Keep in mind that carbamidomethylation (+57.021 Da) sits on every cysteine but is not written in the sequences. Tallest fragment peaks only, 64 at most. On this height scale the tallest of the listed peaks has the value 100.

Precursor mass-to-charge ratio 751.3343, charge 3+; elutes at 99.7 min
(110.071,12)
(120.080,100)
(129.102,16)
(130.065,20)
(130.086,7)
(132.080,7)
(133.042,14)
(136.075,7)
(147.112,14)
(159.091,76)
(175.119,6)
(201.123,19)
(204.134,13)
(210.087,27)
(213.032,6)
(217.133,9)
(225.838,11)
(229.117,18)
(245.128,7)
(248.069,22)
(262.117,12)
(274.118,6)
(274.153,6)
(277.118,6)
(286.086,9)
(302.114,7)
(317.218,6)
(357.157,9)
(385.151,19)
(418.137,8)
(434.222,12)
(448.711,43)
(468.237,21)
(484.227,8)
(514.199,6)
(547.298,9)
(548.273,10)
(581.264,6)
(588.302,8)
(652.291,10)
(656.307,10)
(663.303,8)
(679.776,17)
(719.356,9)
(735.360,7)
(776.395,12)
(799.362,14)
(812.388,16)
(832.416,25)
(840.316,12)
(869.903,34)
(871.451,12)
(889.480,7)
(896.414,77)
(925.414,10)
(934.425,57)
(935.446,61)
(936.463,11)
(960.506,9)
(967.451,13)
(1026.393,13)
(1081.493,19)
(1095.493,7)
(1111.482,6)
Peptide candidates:
1. N[Ammonia-loss]GMVEDWDSFQAILDHTYK, probability 70%
2. anything else, probability 30%
Observed mass: 2250.981 Da
Marked peaks: [(120.08, "Imm-F"), (159.09, "Imm-W"), (934.43, "y15(2+)"), (869.90, "y14(2+)"), (385.15, "b4"), (812.39, "y13(2+)"), (129.10, "y1-18"), (147.11, "y1"), (110.07, "Imm-H"), (776.40, "y6"), (871.45, "y7-18"), (925.41, "y15-18(2+)"), (656.31, "y16(3+)"), (548.27, "y4"), (286.09, "b3"), (357.16, "a4"), (960.51, "y8"), (719.36, "y12(2+)"), (663.30, "y5"), (136.08, "Imm-Y"), (889.48, "y7"), (130.09, "y1-17"), (514.20, "b5")]

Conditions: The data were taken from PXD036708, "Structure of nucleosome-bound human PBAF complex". The sample was taken from Homo sapiens. Experimental condition: strain: Expi293F; material: purified recombinant PBAF complex bound to acetylated nucleosome; treatment: DSS cross-linking with ADP-BeF3. Proteolytic enzyme: trypsin. Recorded with HCD fragmentation (instrument: Q Exactive).